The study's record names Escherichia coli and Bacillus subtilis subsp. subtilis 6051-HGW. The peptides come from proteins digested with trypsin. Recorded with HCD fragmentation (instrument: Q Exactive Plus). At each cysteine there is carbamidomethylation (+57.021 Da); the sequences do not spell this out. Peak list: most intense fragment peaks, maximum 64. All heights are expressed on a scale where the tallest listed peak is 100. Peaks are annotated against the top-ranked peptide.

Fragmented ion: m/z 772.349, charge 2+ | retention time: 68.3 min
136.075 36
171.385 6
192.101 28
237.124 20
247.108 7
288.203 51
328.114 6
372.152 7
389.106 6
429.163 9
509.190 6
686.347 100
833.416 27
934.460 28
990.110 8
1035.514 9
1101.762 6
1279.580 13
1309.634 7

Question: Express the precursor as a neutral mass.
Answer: Applying (m/z − 1.00728) × 2 yields 1542.683 Da.

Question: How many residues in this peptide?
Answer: 13 residues in total.

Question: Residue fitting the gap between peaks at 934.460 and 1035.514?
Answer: They sit 101.054 apart, and that matches threonine (T) (residue mass 101.048).

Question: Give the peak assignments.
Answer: 686.347 y6; 288.203 y2; 136.075 imm. Y; 934.460 y8; 833.416 y7; 237.124 a2; 1279.580 y11; 1035.514 y9; 247.108 b2-H2O; 509.190 b4

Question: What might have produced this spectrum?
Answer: YTEDTTFPEGDLR (almost certain)

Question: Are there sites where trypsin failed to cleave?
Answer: None present.

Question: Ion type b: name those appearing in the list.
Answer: b4.

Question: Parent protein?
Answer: Aldo-keto reductase IolS (iolS, P46336, Bacillus subtilis), residues 215 to 227.